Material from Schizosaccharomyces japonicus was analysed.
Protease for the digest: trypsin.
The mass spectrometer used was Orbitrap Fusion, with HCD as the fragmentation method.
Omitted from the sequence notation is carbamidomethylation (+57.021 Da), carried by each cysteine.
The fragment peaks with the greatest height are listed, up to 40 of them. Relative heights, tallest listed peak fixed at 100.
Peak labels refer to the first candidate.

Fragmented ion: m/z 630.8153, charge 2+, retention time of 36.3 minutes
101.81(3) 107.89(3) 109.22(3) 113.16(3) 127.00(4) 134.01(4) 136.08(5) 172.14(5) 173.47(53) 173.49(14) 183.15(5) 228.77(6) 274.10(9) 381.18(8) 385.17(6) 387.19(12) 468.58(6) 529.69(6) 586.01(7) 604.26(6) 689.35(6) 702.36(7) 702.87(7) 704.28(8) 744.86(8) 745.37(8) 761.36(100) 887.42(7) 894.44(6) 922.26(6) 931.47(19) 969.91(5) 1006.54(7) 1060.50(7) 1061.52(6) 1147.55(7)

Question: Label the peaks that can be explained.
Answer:
761.36	y6
381.18	y6^2
931.47	y8 +GL
1060.50	y9 +E
1147.55	y10 +S
387.19	b4
274.10	int(SEG)

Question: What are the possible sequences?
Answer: ISEGLPELCSR
Assignment confidence: 0.99

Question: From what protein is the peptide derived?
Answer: Tryptophan synthase (trp2, B6K8C9), residues 192 to 202.